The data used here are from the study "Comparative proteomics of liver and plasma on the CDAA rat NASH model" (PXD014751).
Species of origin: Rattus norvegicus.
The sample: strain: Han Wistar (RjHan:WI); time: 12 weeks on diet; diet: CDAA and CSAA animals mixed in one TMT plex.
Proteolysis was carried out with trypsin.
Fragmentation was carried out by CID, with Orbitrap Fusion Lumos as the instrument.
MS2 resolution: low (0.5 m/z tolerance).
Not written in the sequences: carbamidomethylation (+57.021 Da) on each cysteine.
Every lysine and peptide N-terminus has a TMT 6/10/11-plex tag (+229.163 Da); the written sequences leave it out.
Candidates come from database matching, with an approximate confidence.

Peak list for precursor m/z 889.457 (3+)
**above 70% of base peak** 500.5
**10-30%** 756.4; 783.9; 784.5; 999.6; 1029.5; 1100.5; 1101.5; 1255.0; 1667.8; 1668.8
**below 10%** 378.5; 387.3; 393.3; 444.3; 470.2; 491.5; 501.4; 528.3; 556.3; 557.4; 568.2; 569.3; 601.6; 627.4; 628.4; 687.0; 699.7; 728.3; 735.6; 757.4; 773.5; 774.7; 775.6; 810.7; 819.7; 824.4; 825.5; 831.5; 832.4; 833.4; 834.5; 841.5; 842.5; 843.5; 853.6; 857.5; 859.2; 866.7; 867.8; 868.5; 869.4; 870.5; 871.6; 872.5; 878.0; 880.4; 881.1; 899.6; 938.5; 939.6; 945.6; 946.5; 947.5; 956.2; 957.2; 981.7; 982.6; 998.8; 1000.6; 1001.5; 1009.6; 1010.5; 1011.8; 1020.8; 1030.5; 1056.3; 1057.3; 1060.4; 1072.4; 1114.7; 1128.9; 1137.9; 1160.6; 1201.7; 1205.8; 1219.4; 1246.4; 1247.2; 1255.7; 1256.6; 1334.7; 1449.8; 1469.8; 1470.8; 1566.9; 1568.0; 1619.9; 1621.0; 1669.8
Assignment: YYAELCAPPGNSDPEQLKR
Confidence in the match: almost certain, 99%
Modified residues: only the fixed ones
Backbone bonds with an ion: 10 of 18
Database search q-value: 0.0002
From protein: Phosphoglucomutase 2 (Pgm2, F7FLB2)
Position in protein: 599-617
Taxon: Rattus norvegicus
Precursor neutral mass: 2665.349 Da
Assignments: 500.5 is y6(2+), 783.9 is y12(2+), 1100.5 is b7, 1667.8 is b13, 999.6 is y6, 1668.8 is b13+i, 1029.5 is b6, 756.4 is b4, 1101.5 is b7+i, 869.4 is b5, 1137.9 is y18(2+), 956.2 is y15(2+), 841.5 is a5, 1000.6 is y6+i, 1030.5 is b6+i, 735.6 is y11(2+), 1469.8 is y11, 387.3 is y4(2+), 757.4 is b4+i, 1566.9 is y12, 556.3 is b2, 938.5 is b15-18(2+), 825.5 is b13-18(2+), 870.5 is b5+i, 393.3 is b1, 687.0 is y10(2+), 1470.8 is y11+i, 1568.0 is y12+i